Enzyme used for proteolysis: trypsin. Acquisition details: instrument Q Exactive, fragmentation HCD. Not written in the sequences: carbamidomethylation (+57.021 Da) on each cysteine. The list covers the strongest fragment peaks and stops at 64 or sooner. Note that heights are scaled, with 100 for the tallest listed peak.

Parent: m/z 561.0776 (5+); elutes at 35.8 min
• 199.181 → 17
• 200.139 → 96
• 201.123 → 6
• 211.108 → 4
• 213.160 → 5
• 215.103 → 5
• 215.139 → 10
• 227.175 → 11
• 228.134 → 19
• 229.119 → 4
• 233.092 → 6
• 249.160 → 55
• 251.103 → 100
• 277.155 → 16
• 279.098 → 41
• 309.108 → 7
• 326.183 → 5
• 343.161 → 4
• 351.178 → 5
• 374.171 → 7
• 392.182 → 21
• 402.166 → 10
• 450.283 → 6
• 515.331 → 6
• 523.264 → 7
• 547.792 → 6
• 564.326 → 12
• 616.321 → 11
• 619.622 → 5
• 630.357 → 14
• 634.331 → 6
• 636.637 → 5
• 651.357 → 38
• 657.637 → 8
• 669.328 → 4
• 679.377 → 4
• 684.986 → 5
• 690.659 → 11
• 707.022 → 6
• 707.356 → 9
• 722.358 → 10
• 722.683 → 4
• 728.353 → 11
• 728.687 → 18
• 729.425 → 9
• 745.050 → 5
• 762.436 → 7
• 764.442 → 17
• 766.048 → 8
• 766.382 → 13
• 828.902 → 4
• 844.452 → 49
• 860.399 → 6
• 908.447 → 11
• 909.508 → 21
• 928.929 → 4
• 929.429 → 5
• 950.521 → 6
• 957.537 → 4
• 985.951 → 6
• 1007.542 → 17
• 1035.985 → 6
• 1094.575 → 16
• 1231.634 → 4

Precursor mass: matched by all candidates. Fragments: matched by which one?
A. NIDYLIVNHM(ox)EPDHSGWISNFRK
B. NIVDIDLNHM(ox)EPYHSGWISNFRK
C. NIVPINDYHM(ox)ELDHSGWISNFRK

Candidate A: NIDYLIVNHM(ox)EPDHSGWISNFRK. For the b and y ions, the match counts are 22 for A, 12 for B and 13 for C.

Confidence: secure, 99%
Peak labels: y3 = 450.283 | y4 = 564.326 | y5 = 651.357 | y5++ = 326.183 | y6 = 764.442 | y7 = 950.521 | y8 = 1007.542 | y9 = 1094.575 | y9++ = 547.792 | y10 = 1231.634 | y10++ = 616.321 | y12++ = 722.358 | y14++ = 860.399 | y15++ = 928.929 | y15+++ = 619.622 | y16++ = 985.951 | y16+++ = 657.637 | y17+++ = 690.659 | y19+++ = 766.048 | b2 = 228.134 | b3 = 343.161 | b12++ = 728.353 | y5-NH3 = 634.331 | b2-NH3 = 211.108 | a2 = 200.139 | int. VNH = 351.178 | int. IDY = 392.182 | y19+++ M+1 = 766.382 | y15++ M+1 = 929.429